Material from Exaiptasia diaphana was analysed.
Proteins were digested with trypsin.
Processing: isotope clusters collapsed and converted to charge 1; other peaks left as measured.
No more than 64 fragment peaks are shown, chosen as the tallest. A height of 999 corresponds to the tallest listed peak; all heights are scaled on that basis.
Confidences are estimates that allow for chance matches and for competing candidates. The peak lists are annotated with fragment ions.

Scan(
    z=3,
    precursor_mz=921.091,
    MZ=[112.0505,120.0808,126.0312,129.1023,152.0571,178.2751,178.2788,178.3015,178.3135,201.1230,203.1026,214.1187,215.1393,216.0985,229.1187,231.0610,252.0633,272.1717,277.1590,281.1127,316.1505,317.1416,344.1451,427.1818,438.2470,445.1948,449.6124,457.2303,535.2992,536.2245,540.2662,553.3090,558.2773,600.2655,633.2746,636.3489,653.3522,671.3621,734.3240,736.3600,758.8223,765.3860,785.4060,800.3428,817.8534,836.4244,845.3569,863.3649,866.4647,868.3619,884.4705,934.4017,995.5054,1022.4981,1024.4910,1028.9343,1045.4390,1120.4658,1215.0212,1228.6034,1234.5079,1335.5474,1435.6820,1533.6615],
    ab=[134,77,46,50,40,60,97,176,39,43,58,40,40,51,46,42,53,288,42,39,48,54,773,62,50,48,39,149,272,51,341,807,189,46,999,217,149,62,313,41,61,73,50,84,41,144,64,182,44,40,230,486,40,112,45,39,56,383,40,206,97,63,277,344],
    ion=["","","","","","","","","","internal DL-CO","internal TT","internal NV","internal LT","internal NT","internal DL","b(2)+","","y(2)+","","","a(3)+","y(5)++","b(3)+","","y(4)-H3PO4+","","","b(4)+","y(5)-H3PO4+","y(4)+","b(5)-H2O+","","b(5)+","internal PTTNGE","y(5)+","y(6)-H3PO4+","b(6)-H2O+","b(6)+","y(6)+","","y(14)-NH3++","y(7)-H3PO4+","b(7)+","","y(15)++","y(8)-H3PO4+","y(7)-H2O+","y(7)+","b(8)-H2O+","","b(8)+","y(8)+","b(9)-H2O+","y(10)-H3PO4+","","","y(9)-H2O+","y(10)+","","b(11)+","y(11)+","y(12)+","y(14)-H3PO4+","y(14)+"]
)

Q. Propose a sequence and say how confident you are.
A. DDLLTLNVENTPTTNGEAETPPS(+79.97)PR
Confidence: very strong, 99%